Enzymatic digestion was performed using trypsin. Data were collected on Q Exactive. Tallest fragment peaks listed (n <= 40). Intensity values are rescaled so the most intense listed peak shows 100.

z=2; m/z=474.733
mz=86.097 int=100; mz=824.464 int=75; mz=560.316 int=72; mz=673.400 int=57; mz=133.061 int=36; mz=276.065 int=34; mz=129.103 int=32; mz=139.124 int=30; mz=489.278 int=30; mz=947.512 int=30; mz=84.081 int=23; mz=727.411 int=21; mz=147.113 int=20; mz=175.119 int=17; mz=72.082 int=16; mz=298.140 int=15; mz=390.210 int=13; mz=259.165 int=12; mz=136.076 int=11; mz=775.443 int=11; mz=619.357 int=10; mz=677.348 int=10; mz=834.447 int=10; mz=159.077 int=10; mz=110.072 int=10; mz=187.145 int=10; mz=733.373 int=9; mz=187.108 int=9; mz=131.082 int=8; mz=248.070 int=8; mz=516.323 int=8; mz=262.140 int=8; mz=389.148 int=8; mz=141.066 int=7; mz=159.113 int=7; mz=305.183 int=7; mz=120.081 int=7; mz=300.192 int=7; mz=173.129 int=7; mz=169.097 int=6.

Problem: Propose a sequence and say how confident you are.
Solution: DC[+57.0215]LAVTNR (99%)

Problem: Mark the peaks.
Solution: 175.119: y1, 390.210: y3, 489.278: y4, 560.316: y5, 673.400: y6, 276.065: b2, 389.148: b3, 248.070: a2, 72.082: imm. V, 86.097: imm. L/I

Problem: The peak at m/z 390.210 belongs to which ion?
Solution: The ion y3 accounts for m/z 390.210: the last 3 residues (TNR), charge 1+.

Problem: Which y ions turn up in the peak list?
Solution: y1, y3, y4, y5 and y6.

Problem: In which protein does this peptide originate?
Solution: FG-GAP repeat protein (FUT82_11210, A0A0B7GQC8, Treponema phagedenis), residues 333 to 340.